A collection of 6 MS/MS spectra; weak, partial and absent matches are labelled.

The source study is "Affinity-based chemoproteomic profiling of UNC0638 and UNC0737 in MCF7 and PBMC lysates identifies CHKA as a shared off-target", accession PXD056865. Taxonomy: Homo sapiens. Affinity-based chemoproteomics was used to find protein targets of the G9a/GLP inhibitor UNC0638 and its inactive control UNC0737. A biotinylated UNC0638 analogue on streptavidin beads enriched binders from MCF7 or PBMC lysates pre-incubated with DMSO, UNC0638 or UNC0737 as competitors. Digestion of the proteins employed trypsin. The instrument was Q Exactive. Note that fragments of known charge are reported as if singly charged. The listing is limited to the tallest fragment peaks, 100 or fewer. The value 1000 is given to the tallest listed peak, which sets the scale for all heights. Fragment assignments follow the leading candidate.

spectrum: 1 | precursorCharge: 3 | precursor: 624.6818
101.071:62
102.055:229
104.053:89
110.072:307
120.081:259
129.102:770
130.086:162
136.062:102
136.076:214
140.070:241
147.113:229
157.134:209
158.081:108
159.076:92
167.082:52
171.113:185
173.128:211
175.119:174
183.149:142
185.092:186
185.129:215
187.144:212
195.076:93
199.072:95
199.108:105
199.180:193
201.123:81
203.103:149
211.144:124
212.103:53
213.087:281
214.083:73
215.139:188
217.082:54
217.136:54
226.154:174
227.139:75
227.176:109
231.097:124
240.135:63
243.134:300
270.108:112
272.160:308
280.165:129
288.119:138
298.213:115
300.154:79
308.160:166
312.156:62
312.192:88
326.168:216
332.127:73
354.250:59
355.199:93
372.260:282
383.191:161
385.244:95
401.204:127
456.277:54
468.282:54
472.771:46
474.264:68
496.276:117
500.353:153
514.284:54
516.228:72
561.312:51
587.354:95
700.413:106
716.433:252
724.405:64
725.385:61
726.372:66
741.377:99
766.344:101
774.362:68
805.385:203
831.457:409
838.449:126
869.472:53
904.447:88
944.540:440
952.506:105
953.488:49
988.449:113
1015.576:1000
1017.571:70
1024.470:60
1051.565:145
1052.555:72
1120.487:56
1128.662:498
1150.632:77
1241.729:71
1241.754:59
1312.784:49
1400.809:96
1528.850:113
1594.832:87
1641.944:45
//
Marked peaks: 147.113 = y1 +K | 372.260 = y3 +PK | 500.353 = y4 +K | 716.433 = y6 +SE | 831.457 = y7 +D | 944.540 = y8 +L | 472.771 = y8++ | 1015.576 = y9 +A | 1128.662 = y10 +I | 1241.754 = y11 +L | 1312.784 = y12 +A | 700.413 = y13++ +S | 1528.850 = y14 +E | 1641.944 = y15 +L | 231.097 = b2 +ET | 129.102 = y1-H2O | 130.086 = y1-NH3 | 354.250 = y3-H2O | 213.087 = b2-H2O | 326.168 = b3-H2O | 726.372 = b7-H2O | 102.055 = a1 | 203.103 = a2 | 270.108 = internal ESA-H2O | 272.160 = internal SAL | 288.119 = internal ESA | 298.213 = internal ALI | 300.154 = internal ALD | 355.199 = internal EKP | 385.244 = internal SALI | 401.204 = internal LESA
Peptide: ETLESALIALDSEKPKK 99%

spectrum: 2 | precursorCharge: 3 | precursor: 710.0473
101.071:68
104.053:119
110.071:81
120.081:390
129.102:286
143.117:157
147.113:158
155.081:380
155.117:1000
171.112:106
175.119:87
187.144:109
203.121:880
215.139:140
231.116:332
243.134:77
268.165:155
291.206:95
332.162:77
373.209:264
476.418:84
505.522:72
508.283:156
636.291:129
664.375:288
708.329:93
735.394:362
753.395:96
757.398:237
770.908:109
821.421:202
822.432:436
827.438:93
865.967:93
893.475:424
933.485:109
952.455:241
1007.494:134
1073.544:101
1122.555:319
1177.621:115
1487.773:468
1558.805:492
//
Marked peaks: 175.119 = y1 +R | 508.283 = y4 +AVY | 664.375 = y6 +GV | 822.432 = y8 +SA | 893.475 = y9 +A | 708.329 = b6 | 821.421 = b7 +L | 952.455 = b8 +M | 1122.555 = b10 +IG | 104.053 = immonium M | 110.071 = immonium H
Peptide: DLHNLDLMIGIASAGVAVYR 90%

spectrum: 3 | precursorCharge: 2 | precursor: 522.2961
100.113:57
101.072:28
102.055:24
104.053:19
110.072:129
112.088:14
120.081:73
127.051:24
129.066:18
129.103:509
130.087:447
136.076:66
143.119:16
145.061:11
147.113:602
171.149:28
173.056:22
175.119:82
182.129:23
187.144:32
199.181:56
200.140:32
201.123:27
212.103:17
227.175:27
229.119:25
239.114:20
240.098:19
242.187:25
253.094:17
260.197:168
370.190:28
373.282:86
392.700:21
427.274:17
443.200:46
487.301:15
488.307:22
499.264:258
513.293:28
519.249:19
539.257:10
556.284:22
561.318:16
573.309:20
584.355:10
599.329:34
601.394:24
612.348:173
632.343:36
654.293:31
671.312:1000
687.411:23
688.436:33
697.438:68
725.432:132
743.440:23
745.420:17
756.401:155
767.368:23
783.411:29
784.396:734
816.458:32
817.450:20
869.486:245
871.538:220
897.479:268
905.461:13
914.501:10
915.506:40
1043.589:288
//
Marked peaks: 147.113 = y1 +K | 260.197 = y2 +L | 373.282 = y3 +L | 488.307 = y4 +D | 601.394 = y5 +L | 871.538 = y7 +NR | 173.056 = b2 +GD | 443.200 = b4 +NR | 556.284 = b5 +L | 671.312 = b6 +D | 784.396 = b7 +L | 392.700 = b7++ | 897.479 = b8 +L | 129.103 = y1-H2O | 130.087 = y1-NH3 | 242.187 = y2-H2O | 539.257 = b5-NH3 | 767.368 = b7-NH3 | 145.061 = a2 | 756.401 = a7 | 869.486 = a8 | 513.293 = prec-H2O++ | 1043.589 = prec | 199.181 = internal LL-CO | 201.123 = internal LD-CO | 227.175 = internal LL | 229.119 = internal LD | 499.264 = internal DNRL | 112.088 = immonium R-NH3
Peptide: GDNRLDLLK 99%

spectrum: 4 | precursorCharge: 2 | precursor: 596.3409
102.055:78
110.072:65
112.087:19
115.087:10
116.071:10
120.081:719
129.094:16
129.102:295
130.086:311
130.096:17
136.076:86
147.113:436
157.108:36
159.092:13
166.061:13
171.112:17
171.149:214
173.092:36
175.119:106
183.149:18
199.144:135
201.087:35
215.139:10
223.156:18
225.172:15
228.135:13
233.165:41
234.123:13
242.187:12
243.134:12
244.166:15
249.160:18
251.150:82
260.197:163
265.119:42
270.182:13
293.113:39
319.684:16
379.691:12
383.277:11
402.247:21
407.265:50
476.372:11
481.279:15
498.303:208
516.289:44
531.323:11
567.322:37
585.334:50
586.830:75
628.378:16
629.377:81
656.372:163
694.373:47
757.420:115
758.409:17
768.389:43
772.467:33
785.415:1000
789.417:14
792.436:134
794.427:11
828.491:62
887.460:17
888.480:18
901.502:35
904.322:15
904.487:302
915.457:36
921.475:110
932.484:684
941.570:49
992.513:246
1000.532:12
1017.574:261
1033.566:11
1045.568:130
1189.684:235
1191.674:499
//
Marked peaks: 147.113 = y1 +K | 260.197 = y2 +I | 407.265 = y3 +F | 694.373 = y6 +SAE | 383.277 = b3 +RIL | 498.303 = b4 +D | 585.334 = b5 +S | 656.372 = b6 +A | 785.415 = b7 +E | 932.484 = b8 +F | 1045.568 = b9 +I | 129.102 = y1-H2O | 130.086 = y1-NH3 | 242.187 = y2-H2O | 481.279 = b4-NH3 | 567.322 = b5-H2O | 319.684 = b6-H2O++ | 768.389 = b7-NH3 | 915.457 = b8-NH3 | 628.378 = a6 | 757.420 = a7 | 904.487 = a8 | 1017.574 = a9 | 1191.674 = prec | 173.092 = internal AE-CO | 201.087 = internal AE | 102.055 = immonium E | 112.087 = immonium R-NH3 | 120.081 = immonium F
Peptide: RILDSAEFIK 99%

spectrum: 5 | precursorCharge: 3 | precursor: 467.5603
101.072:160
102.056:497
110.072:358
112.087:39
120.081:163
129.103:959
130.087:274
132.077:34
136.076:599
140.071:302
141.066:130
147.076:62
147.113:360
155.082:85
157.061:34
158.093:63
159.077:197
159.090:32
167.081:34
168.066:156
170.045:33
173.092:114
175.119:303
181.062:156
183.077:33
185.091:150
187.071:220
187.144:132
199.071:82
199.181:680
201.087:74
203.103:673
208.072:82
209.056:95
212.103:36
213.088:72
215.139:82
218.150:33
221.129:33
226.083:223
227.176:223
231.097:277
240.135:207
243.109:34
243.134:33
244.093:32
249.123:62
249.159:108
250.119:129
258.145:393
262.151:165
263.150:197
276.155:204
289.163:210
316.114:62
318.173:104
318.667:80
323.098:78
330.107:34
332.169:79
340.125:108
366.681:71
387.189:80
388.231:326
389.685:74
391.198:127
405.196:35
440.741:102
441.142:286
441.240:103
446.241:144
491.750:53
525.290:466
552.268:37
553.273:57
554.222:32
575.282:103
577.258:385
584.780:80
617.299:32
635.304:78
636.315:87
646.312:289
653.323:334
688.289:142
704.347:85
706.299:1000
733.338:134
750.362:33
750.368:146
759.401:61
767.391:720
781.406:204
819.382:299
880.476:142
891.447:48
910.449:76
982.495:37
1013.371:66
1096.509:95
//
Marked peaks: 175.119 = y1 +R | 289.163 = y2 +N | 388.231 = y3 +V | 525.290 = y4 +H | 263.150 = y4++ | 767.391 = y6 +NQ | 880.476 = y7 +L | 440.741 = y7++ | 636.315 = y10++ +NNY | 244.093 = b2 +EN | 158.093 = y1-NH3 | 318.667 = y5-NH3++ | 750.362 = y6-NH3 | 226.083 = b2-H2O | 340.125 = b3-H2O | 102.056 = a1 | 391.198 = internal NYL | 101.072 = immonium Q | 110.072 = immonium H | 112.087 = immonium R-NH3 | 136.076 = immonium Y | 441.240 = y7++ 13C
Peptide: ENNYLNQHVNR 99%

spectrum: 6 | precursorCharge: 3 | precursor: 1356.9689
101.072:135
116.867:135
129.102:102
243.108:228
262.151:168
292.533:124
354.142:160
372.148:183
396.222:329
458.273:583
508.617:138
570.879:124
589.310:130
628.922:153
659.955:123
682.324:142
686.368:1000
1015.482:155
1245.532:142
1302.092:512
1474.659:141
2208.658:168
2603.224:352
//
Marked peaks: 262.151 = y2 +SR | 458.273 = y4 +PV | 589.310 = y5 +M | 686.368 = y6 +P | 1015.482 = y9 +SNQ | 1245.532 = y11 +DD | 243.108 = b2 +QN | 372.148 = b3 +E | 354.142 = b3-H2O | 101.072 = a1 | 396.222 = internal PGLQ | 682.324 = internal PPLQMD
Peptide: QNEPGLQTEDVQKPPLQMDNSVFLDDDSNQPMPVSR 60%